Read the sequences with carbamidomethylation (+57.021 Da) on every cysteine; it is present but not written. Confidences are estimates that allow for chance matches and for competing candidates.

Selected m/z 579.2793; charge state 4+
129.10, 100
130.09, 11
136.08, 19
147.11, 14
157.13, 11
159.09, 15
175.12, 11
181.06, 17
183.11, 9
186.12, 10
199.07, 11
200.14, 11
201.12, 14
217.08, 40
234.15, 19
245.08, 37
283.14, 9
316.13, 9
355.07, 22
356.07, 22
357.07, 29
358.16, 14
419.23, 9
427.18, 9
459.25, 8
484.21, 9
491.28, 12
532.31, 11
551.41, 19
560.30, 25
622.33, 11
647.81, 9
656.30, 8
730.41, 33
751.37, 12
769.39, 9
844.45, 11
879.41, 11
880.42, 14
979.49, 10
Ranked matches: {"DEIAKYDGKWEVEEMKESK": 0.99}
Monoisotopic mass: 2313.0835 Da | Protein match: Calnexin (CANX, P27824) | Residues: 95-113
Identified fragments: y1-H2O = 129.10; a2 = 217.08; b2 = 245.08; immonium Y = 136.08; y2 = 234.15; immonium W = 159.09; y7 = 880.42; y1 = 147.11; b3 = 358.16; y4 = 491.28; y6 = 751.37; y5 = 622.33; y14++ = 879.41; y1-NH3 = 130.09; y8 = 979.49; y10++ = 647.81

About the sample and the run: Derived from Homo sapiens. Fragmentation type: HCD.